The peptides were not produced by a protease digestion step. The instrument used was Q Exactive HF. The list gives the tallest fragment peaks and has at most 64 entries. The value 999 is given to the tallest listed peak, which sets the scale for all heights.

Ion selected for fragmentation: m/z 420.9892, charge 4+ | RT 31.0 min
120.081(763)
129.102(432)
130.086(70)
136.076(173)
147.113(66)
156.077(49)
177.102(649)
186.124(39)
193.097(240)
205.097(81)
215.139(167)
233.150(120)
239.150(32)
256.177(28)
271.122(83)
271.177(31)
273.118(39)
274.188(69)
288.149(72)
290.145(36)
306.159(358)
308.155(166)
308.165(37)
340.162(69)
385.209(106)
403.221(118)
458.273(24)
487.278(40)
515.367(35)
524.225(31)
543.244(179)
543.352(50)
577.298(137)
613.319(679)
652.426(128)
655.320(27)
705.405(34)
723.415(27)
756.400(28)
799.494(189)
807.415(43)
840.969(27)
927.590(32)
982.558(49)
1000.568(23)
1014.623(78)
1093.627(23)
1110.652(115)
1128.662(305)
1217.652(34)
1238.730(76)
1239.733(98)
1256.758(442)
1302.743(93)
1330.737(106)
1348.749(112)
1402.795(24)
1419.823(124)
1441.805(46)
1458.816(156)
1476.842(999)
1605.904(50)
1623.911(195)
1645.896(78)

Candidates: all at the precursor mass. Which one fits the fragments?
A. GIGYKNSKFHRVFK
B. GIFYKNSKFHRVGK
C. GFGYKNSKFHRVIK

C, GFGYKNSKFHRVIK.

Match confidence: firm
Annotation: 147.11 [y(1)+] | 515.37 [y(4)+] | 652.43 [y(5)+] | 799.49 [y(6)+] | 927.59 [y(7)+] | 1014.62 [y(8)+] | 1128.66 [y(9)+] | 1256.76 [y(10)+] | 1419.82 [y(11)+] | 1476.84 [y(12)+] | 1623.91 [y(13)+] | 205.10 [b(2)+] | 129.10 [y(1)-H2O+] | 130.09 [y(1)-NH3+] | 1110.65 [y(9)-H2O+] | 1239.73 [y(10)-NH3+] | 1402.80 [y(11)-NH3+] | 1605.90 [y(13)-H2O+] | 177.10 [a(2)+] | 840.97 [parent++] | 256.18 [internal-RV] | 458.27 [internal-KNSK] | 120.08 [F immonium] | 136.08 [Y immonium]